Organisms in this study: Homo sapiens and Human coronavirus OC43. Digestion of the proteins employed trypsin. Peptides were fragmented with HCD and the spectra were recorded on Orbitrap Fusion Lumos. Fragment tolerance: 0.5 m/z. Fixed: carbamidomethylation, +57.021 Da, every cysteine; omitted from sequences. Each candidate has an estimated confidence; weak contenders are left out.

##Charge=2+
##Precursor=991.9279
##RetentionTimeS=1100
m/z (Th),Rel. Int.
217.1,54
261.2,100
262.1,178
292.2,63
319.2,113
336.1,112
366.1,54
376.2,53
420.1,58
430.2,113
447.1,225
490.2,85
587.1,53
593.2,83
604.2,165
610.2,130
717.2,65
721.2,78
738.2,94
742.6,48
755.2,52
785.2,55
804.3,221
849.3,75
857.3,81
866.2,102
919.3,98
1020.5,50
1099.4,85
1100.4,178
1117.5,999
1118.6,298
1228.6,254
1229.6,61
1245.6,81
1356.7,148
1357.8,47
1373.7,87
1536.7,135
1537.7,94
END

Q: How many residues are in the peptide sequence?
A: The peptide has 17 residues.

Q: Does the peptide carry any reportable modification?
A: Yes, the peptide has oxidation on M1.

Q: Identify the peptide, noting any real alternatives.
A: M[Oxidation]NGQYQQPTDSLNNDNK
Confidence: 99%
Other candidates: none

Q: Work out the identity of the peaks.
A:
261.2 → y2 +NK
376.2 → y3 +D
490.2 → y4 +N
604.2 → y5 +N
717.2 → y6 +L
804.3 → y7 +S
919.3 → y8 +D
1020.5 → y9 +T
1117.5 → y10 +P
1245.6 → y11 +Q
1373.7 → y12 +Q
1536.7 → y13 +Y
262.1 → b2 +M[Oxidation]N
319.2 → b3 +G
447.1 → b4 +Q
610.2 → b5 +Y
738.2 → b6 +Q
866.2 → b7 +Q
587.1 → y5-NH3
1099.4 → y10-H2O
1228.6 → y11-NH3
1356.7 → y12-NH3
430.2 → b4-NH3
593.2 → b5-NH3
721.2 → b6-NH3
849.3 → b7-NH3
1118.6 → y10 13C
1229.6 → y11-NH3 13C
1357.8 → y12-NH3 13C
1537.7 → y13 13C

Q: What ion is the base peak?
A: It is y10 at m/z 1117.5: the last 10 residues (PTDSLNNDNK), charge 1+.